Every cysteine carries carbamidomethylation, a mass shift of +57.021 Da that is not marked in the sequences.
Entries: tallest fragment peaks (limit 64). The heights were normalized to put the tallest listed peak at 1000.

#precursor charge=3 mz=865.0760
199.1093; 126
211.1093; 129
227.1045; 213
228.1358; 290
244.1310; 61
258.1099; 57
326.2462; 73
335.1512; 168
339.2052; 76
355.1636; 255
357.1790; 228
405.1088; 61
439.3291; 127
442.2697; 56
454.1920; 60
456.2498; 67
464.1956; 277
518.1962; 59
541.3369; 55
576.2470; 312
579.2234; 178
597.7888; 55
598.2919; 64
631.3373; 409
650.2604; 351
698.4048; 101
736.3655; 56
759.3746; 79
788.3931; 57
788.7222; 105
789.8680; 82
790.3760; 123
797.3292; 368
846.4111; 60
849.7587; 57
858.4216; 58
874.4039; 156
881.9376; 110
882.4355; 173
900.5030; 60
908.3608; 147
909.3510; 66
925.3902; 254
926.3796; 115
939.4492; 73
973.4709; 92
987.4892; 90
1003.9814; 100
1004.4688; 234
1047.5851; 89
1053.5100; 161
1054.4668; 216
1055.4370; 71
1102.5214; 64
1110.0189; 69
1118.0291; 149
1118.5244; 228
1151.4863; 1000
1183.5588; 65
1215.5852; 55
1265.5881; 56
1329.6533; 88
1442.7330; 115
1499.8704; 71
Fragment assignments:
m/z 199.1093: internal PE-CO
m/z 211.1093: b2-NH3+
m/z 227.1045: internal PE
m/z 228.1358: b2+
m/z 244.1310: internal DK
m/z 258.1099: internal QE
m/z 335.1512: y2+
m/z 355.1636: internal PEQ
m/z 357.1790: b3+
m/z 405.1088: internal CDE
m/z 454.1920: y7-H2O++
m/z 456.2498: b4+
m/z 464.1956: y3+
m/z 518.1962: internal LCDE
m/z 576.2470: y9++
m/z 579.2234: y4+
m/z 650.2604: y5+
m/z 797.3292: y6+
m/z 908.3608: y7-NH3+
m/z 925.3902: y7+
m/z 1110.0189: y18-H2O++
m/z 1151.4863: y9+
m/z 1329.6533: b11+
m/z 1442.7330: b12+
Match: VQEVLDKLCDELPEQFADECR
How sure: 99%
Molecular formula: C109H173N29O40S2
Calculated mass: 2592.1836 Da
Error: +8.7 ppm
Backbone bonds with an ion: 11 of 20
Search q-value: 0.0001

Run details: The study covers Ixodes scapularis and Oryctolagus cuniculus. The sample: extract: urea protein extract, trypsin digest. Enzymatic digestion was performed using trypsin. Measurements were performed with Q Exactive HF as the instrument.